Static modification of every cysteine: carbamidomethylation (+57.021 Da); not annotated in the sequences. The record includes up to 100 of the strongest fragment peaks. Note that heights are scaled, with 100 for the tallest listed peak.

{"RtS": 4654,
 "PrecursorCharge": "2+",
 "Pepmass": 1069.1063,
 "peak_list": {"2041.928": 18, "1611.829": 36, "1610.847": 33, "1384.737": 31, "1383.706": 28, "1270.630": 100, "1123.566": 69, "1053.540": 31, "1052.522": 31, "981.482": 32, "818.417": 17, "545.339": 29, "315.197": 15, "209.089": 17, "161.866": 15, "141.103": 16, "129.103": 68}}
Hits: {"VKSVINLLFAAYTGDVSALR": "90%"}
PTMs: none | Formula: C98H161N25O28 | Calculated monoisotopic mass: 2136.1943 Da | Explained intensity: 60% | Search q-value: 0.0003 | Taxon: Homo sapiens | Observed mass: 2136.198 Da | Stretches of unproven order: V1-S3, V4-I5, N6-L7, T13-D15, V16-R20
Fragment matches:
- 315.197: b3
- 545.339: y5
- 818.417: y8
- 981.482: y9
- 1052.522: y10
- 1123.566: y11
- 1270.630: y12
- 1383.706: y13
- 1610.847: y15

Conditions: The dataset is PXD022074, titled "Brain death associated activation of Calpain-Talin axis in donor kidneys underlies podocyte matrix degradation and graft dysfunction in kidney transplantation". In terms of species, the sample is from Homo sapiens. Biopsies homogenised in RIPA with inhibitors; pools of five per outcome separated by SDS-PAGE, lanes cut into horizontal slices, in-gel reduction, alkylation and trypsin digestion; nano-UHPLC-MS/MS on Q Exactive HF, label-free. Sample details: run type: fraction series; material: kidney cortex biopsy, pooled; fraction: gel slice 11. The digesting enzyme was trypsin. Recorded on Q Exactive HF.